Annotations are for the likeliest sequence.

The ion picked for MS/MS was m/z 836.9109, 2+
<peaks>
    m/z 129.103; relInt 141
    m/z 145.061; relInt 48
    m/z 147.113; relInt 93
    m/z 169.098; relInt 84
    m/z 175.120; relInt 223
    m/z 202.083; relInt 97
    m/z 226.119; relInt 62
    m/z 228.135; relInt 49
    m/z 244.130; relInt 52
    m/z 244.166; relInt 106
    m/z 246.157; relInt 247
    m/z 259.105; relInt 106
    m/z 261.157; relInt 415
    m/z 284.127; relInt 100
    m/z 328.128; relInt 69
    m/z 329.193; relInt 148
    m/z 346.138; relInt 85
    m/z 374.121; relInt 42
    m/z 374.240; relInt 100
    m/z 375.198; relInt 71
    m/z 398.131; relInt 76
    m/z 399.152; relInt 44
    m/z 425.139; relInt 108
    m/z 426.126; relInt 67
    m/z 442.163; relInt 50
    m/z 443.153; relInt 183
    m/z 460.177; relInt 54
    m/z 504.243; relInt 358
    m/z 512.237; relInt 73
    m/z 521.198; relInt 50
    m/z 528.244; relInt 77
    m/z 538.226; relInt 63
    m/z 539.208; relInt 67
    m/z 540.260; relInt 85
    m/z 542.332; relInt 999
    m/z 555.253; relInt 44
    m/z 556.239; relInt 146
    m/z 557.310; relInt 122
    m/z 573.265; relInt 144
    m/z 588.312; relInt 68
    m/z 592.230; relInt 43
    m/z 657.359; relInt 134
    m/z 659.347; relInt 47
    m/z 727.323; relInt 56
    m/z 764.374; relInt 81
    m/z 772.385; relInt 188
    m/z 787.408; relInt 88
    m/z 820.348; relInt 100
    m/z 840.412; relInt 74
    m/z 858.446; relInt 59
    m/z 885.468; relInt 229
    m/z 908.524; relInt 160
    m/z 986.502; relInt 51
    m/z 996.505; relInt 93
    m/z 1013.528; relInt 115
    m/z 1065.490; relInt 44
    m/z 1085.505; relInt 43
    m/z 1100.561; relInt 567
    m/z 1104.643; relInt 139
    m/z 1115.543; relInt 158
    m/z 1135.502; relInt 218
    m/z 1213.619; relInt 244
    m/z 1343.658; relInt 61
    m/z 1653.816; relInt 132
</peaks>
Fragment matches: 147.113 -> y1 +K, 261.157 -> y2 +N, 374.240 -> y3 +I, 542.332 -> y5 +PA, 657.359 -> y6 +D, 772.385 -> y7 +D, 885.468 -> y8 +L, 1013.528 -> y9 +Q, 1100.561 -> y10 +S, 145.061 -> b2 +SG, 259.105 -> b3 +N, 346.138 -> b4 +S, 460.177 -> b5 +N, 573.265 -> b6 +L, 129.103 -> y1-H2O, 244.130 -> y2-NH3, 996.505 -> y9-NH3, 328.128 -> b4-H2O, 443.153 -> b5-NH3, 555.253 -> b6-H2O, 556.239 -> b6-NH3, 169.098 -> internal PA, 202.083 -> internal NS, 228.135 -> internal NL, 284.127 -> internal DPA, 399.152 -> internal DDPA
Match: SGNSNLSQLDDPAINK - very strong
Elemental formula: C68H113N21O28
Calculated mass: 1671.8064 Da
Share of listed intensity explained: 53%
Backbone bonds with an ion: 13 of 15
Protein match: D,D-dipeptide-binding periplasmic protein DdpA (ddpA1, A0ABY3YYQ5)
Neutral mass: 1671.807 Da
Order taken from the database: S1-G2, P12-A13

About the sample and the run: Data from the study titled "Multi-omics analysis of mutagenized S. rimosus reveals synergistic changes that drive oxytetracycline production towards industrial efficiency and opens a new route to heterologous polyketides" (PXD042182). The sample comes from Streptomyces rimosus subsp. rimosus. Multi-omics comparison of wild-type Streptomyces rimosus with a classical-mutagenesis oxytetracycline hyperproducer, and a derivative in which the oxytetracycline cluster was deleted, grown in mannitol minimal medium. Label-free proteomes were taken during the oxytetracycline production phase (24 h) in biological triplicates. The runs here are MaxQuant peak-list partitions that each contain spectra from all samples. Sample details: material: cells. The sample was digested using trypsin. Measured on Q Exactive HF. Charge deconvolution was applied to those fragments whose charge was readable.